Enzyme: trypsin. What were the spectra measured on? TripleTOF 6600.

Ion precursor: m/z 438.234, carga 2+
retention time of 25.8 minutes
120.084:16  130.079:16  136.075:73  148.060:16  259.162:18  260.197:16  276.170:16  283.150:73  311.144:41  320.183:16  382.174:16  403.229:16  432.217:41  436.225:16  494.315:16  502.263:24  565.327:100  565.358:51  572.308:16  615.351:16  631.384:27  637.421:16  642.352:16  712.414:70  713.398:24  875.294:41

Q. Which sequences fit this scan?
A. YFAYALK 0.90

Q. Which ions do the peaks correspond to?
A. imm. Y at 136.075 | y2 at 260.197 | b2 at 311.144 | b3 at 382.174 | y5 at 565.327 | y6 at 712.414